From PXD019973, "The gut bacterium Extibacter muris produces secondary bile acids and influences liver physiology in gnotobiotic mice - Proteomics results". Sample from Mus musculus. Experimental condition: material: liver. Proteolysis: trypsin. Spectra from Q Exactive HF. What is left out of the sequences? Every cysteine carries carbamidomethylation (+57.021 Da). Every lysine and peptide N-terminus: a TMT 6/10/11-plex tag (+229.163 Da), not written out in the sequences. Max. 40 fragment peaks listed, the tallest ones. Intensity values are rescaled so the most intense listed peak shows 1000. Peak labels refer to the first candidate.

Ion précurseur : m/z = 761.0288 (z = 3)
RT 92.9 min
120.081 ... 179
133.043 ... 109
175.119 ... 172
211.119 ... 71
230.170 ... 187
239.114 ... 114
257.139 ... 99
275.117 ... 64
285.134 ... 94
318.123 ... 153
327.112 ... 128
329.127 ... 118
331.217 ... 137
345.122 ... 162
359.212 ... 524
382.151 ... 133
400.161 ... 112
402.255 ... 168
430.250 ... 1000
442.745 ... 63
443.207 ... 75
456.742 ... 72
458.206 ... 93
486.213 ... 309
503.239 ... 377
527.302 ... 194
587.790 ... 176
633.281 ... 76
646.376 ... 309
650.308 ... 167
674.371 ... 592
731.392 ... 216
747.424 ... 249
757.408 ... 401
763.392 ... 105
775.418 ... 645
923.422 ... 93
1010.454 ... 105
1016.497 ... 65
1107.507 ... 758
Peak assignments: 120.081 imm F; 133.043 imm C(cam); 175.119 y1; 211.119 TH-CO internal; 230.170 intact tag; 239.114 TH internal; 257.139 HF-CO internal; 285.134 HF internal; 318.123 y2-NH3; 327.112 PSC-H2O internal; 329.127 PAC internal; 331.217 a1; 345.122 PSC internal; 359.212 b1; 400.161 HFD internal; 402.255 a2; 430.250 b2; 456.742 b6++; 458.206 PSCL internal; 486.213 y4-NH3; 503.239 y4; 527.302 b3; 587.790 b8++; 633.281 y5-NH3; 646.376 a4; 650.308 y5; 674.371 b4; 747.424 a5; 757.408 b5-H2O; 763.392 y6; 775.418 b5; 923.422 y7; 1010.454 y8; 1107.507 y9
Possible identities: {"EAPFTHFDPSCLFPACR": "confident"}
Share of listed intensity explained: 93%; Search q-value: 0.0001; Taxon: Mus musculus